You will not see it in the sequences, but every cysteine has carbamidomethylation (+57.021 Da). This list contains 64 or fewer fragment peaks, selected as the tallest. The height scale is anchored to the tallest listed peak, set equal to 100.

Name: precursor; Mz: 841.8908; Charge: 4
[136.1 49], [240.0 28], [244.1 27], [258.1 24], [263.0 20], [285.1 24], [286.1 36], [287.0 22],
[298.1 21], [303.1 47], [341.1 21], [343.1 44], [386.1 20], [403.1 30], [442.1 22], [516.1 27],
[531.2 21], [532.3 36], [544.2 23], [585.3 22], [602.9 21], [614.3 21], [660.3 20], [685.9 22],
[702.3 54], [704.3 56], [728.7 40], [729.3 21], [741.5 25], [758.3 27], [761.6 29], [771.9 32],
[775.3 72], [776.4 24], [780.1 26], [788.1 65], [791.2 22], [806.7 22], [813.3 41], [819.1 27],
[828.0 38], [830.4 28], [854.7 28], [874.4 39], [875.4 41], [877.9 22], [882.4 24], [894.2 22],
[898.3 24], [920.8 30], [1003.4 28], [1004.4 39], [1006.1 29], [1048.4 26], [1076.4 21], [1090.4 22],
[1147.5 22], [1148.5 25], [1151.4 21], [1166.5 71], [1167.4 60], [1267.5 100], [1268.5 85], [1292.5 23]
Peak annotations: 403.1: y(3) +QQK, 532.3: y(4) +E, 702.3: y(6) +GL, 830.4: y(7) +Q, 1090.4: y(9) +PY, 1147.5: y(10) +G, 1151.4: y(19)++, 874.4: y(21)+++ +YR, 286.1: b(3) +GDI, 1292.5: b(11), 386.1: y(3)-NH3, 258.1: a(3) or y(2)-NH3, 136.1: imm(Y)
Best candidate: GDILTDEYRNDLVYFCQDGPYQGLEQQK
How sure: high
PTMs: only the fixed ones | Monoisotopic mass: 3363.5354 Da | Share of listed intensity explained: 19% | Protein: SnoaL-like domain-containing protein (Tery_5020, Q10UZ2) | Position in protein: 75-102 | Organism: Trichodesmium erythraeum | Precursor neutral mass: 3363.534 Da | Residues whose order the peaks leave open: G1-I3, L4-E7, Y8-R9, N10-D11, L12-D18, P20-Y21, G23-L24, Q26-K28

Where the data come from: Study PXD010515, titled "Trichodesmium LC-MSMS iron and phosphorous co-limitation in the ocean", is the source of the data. Species: Trichodesmium erythraeum IMS101. The sample: strain: IMS101. Digestion was done with trypsin. Mass spectrometer used: Orbitrap Fusion. Fragment m/z values are accurate only to about 0.5.